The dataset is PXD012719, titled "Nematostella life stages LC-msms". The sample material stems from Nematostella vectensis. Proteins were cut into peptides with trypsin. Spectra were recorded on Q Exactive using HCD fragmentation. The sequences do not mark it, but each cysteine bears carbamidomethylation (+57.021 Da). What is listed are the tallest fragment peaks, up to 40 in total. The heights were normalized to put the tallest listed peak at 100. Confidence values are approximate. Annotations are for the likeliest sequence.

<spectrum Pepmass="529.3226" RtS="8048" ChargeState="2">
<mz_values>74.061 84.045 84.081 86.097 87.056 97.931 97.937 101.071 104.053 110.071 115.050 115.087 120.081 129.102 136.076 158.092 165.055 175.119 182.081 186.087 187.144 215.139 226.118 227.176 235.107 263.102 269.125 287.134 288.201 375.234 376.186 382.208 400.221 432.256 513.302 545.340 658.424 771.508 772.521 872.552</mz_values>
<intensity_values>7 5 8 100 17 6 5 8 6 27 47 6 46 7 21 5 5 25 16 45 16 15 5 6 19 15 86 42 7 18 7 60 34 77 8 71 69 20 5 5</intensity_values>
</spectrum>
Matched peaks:
ion	m/z
y1	175.119
y2	288.201
y3	375.234
y4	432.256
y5	545.340
y6	658.424
y7	771.508
y8	872.552
b1	115.050
b2	186.087
b3	287.134
b4	400.221
b5	513.302
b3-H2O	269.125
b4-H2O	382.208
a1	87.056
a2	158.092
int TL-CO	187.144
int TL	215.139
int LL	227.176
immonium T	74.061
immonium L/I	86.097
Rank 1: (carb)-AATLLIGSLR (0.90)
Mods: carbamylation on the N-terminus; Precursor mass error: +1.4 ppm; Matched intensity: 78%; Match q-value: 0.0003; Stretches of unproven order: none